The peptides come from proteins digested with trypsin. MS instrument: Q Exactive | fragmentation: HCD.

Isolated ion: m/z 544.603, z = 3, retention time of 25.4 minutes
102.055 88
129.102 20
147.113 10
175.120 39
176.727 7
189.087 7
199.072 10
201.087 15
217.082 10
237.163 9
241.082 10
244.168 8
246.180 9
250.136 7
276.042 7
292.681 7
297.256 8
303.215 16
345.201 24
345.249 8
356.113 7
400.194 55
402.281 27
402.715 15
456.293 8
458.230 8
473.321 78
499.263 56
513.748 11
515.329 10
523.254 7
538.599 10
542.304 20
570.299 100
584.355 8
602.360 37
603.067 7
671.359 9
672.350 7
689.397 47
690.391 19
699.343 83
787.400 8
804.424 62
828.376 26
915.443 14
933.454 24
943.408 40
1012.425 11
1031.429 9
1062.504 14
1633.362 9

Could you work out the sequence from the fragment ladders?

Precursor (3+) at m/z 544.603: neutral mass 1630.787 Da.

Beginning at water plus a proton (19.018), read the y ions from the C-terminus:
y1 175.120: +156.102 = R
y2 303.215: +128.095 = K
y3 402.281: +99.066 = V
y4 473.321: +71.040 = A
y5 602.360: +129.039 = E
y6 689.397: +87.037 = S
y7 804.424: +115.027 = D
y8 933.454: +129.030 = E
y9 1062.504: +129.050 = E
From the final y ion to the whole peptide (MH+): 569.29 = an unresolved gap

b series (read from the N-terminus; start 1.007, a proton):
b? 400.194: +399.187 = an unresolved gap
b? 499.263: +99.069 = V
b? 570.299: +71.036 = A
b? 699.343: +129.044 = E
b? 828.376: +129.033 = E
b? 943.408: +115.032 = D

Result: {399.187}VAEEDSEAVKR, incomplete where a mass is shown.

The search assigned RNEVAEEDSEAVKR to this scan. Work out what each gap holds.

RNE weighs 399.187, for the gap of 399.187.
Calculated mass 1630.791 Da; observed 1630.787 Da.

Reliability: 99%
Fragment ions: 175.12 is y1; 303.22 is y2; 402.28 is y3; 473.32 is y4; 237.16 is y4++; 602.36 is y5; 689.40 is y6; 345.20 is y6++; 804.42 is y7; 402.72 is y7++; 933.45 is y8; 1062.50 is y9; 400.19 is b3; 499.26 is b4; 250.14 is b4++; 570.30 is b5; 699.34 is b6; 828.38 is b7; 943.41 is b8; 456.29 is y4-NH3; 584.36 is y5-H2O; 292.68 is y5-H2O++; 787.40 is y7-NH3; 915.44 is y8-H2O; 458.23 is y8-H2O++; 1012.43 is b9-H2O; 542.30 is a5; 538.60 is prec-H2O+++; 189.09 is internal SE-CO; 199.07 is internal SE-H2O; 201.09 is internal AE; 217.08 is internal SE; 102.06 is imm E